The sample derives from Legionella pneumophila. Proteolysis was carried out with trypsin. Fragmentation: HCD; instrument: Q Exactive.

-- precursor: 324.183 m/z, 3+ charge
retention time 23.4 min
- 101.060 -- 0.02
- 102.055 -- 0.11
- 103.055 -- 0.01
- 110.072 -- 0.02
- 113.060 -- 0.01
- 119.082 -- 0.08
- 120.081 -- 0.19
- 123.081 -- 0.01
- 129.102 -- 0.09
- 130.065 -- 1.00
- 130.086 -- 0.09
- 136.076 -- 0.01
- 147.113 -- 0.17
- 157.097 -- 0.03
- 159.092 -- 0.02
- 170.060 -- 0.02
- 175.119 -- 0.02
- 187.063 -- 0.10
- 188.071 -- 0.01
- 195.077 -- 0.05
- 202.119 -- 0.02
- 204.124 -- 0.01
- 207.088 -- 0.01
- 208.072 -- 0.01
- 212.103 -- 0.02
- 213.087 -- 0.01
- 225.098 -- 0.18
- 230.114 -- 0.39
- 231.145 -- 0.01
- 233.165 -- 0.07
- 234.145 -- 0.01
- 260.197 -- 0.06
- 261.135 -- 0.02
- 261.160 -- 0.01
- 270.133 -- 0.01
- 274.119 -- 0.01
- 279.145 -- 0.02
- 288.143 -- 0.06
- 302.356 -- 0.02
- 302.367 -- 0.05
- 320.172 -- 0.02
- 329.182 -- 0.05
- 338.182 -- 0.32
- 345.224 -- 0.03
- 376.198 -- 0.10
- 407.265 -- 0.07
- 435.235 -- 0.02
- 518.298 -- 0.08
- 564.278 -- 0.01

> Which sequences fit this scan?
- SHLPEFIK [0.99]

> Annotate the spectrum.
immonium E (102.055); immonium H (110.072); immonium F (120.081); y1-H2O (129.102); y1-NH3 (130.086); y1 (147.113); b2-H2O (207.088); b2 (225.098); y2 (260.197); b3-H2O (320.172); b3 (338.182); y3 (407.265); b4 (435.235); y4-H2O (518.298); b5 (564.278)

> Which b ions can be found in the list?
b2, b3, b4 and b5.

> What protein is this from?
CvpA family protein (I8Y58_001461, A0AAN5KQZ8), residues 152 to 159 (other genes whose proteins hold it: 3).